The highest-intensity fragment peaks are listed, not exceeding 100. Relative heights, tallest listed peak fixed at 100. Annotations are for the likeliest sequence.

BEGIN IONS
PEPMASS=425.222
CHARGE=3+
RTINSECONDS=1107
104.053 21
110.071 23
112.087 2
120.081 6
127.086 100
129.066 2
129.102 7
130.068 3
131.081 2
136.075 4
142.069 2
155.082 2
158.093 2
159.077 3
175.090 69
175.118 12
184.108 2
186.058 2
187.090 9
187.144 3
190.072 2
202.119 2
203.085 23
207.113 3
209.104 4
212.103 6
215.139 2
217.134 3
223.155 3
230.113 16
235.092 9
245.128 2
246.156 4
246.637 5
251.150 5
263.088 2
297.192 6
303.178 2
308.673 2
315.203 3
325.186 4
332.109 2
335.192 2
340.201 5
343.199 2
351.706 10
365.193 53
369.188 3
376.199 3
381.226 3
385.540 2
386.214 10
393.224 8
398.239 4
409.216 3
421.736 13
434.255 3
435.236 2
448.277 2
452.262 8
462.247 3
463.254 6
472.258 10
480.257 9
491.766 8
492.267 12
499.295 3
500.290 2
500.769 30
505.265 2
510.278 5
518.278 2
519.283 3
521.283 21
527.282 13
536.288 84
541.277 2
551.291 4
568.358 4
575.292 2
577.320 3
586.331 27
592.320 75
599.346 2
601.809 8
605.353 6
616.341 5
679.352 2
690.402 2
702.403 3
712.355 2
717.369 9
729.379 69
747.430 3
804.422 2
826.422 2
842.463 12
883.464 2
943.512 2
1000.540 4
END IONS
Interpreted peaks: y1 175.118, y2 246.156, y3 393.224, y4 521.283, y5 592.320, y6 729.379, y6^2+ 365.193, y7 842.463, y7^2+ 421.736, y8 943.512, y8^2+ 472.258, y9 1000.540, y9^2+ 500.769, y10^2+ 536.288, y11^2+ 601.809, b2 203.085, y1-NH3 158.093, y3-NH3 376.199, y5-NH3 575.292, y6-NH3 712.355, y8-H2O^2+ 463.254, y9-H2O^2+ 491.766, y10-H2O^2+ 527.282, a2 175.090, int. AG 129.066, int. GT-CO 131.081, int. GT 159.077, int. TL-CO 187.144, int. HA 209.104, int. AGT-H2O 212.103, int. TL 215.139, int. LH-CO 223.155, int. AGT 230.113, int. LH 251.150, int. AGTL 343.199, int. GTLH 409.216, M immonium 104.053, H immonium 110.071, R-NH3 immonium 112.087, F immonium 120.081
Peptide: AMAGTLHAQFAR
Confidence: firm, 99%
Modifications: none
Formula: C55H88N18O15S
Calculated mass: 1272.6397 Da
Intensity explained: 64%
Cleavages seen: 11 of 11
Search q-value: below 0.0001
From protein: ATPase associated with various cellular activities AAA_3 (Amuc_1781, B2UMP3)
Protein positions: 64-75
Species: Akkermansia muciniphila
Order not fixed by the main ion series: none

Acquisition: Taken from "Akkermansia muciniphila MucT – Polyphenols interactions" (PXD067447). This sample is of Akkermansia muciniphila ATCC BAA-835 origin. Sample details: strain: MucT (ATCC BAA-835); material: cells; medium: basal medium; treatment: vehicle control; time: 21 h. Digestion protease: trypsin. Tandem mass spectra were obtained on Orbitrap Exploris 480 by means of HCD fragmentation.